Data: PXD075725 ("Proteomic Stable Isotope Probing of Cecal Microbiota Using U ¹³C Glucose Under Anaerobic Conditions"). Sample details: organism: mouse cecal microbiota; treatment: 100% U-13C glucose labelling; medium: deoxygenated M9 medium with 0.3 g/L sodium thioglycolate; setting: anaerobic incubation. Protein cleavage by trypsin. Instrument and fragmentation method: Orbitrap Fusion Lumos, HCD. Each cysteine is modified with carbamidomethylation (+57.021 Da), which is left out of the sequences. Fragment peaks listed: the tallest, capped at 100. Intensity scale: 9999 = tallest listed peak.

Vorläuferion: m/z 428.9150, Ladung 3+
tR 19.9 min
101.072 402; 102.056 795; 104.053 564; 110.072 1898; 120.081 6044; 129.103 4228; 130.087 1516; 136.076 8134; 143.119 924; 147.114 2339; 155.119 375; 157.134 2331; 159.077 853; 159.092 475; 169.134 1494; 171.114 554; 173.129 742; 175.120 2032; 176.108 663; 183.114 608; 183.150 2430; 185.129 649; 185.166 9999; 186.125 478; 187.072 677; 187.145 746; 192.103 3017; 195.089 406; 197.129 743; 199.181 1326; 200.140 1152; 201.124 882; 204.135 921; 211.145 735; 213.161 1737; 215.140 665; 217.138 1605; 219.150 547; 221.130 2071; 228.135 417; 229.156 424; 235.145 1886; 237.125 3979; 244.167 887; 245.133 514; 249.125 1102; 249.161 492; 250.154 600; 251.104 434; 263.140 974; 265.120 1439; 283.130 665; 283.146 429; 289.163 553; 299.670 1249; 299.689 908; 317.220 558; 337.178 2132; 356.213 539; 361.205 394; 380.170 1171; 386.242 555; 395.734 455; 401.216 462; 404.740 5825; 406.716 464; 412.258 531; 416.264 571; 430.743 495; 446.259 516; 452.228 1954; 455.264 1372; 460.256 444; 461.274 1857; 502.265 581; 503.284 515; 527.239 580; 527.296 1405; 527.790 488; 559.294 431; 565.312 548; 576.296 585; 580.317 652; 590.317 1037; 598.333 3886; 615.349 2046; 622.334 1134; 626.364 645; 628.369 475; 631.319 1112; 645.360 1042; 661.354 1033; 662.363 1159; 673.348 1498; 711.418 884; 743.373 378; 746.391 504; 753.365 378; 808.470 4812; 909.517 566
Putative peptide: LVYTPIHGTGVK [leaning] or IVYTPIHGTGVK [doubtful]
I/L variants: identical fragment masses.
Peak assignments under the best match:
mz,ion
110.07,H immonium
129.10,y1-H2O
130.09,y1-NH3
136.08,Y immonium
147.11,y1
185.17,a2
213.16,b2
229.16,y2-NH3
299.67,y6++
356.21,y7++
386.24,y4-H2O
395.73,y8-H2O++
404.74,y8++
446.26,y9-H2O++
455.26,y9++
461.27,y5
527.79,y10-H2O++
580.32,y6-H2O
598.33,y6
711.42,y7
808.47,y8
909.52,y9